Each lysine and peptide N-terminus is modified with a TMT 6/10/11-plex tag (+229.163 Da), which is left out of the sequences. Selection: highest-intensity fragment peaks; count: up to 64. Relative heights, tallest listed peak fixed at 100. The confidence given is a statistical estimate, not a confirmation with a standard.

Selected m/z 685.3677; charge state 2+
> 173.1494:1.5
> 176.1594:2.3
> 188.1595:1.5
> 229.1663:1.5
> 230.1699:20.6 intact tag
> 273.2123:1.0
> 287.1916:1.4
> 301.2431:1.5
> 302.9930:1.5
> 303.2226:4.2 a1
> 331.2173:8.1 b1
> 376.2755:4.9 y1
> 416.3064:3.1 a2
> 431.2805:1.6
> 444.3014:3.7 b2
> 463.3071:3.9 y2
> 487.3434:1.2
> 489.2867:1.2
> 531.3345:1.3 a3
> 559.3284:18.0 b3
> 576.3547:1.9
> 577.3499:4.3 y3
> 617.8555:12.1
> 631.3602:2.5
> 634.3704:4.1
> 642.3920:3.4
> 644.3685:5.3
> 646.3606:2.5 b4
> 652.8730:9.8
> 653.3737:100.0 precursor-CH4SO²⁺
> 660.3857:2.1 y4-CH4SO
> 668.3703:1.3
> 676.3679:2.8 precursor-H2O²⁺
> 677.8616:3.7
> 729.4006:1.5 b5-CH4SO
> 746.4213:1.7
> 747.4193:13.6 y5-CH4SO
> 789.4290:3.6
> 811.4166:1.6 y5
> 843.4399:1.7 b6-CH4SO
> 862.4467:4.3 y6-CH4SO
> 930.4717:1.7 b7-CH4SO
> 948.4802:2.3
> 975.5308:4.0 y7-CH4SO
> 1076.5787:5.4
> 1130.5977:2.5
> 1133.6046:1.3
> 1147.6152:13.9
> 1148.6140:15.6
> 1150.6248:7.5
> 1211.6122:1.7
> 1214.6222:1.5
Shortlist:
  TLDSM[Oxidation]NSK (confidence 99%)
Calculated monoisotopic mass: 1368.7325 Da
Mass error: -8.5 ppm
Explained intensity: 64%
From protein: Glycogen [starch] synthase (GYS1, A0A9L0R5Z0)
Protein positions: 179-186
Residues the ladder does not order: none

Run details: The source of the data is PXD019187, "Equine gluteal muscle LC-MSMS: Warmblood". The sample material stems from Equus caballus. Recorded for this sample: strain: Warmblood; material: gluteus medius muscle; mixed groups: myofibrillar myopathy and control horses in one TMT10 set; extract: RIPA buffer protein extract, tryptic peptides. enzyme=trypsin. The instrument used was Q Exactive HF.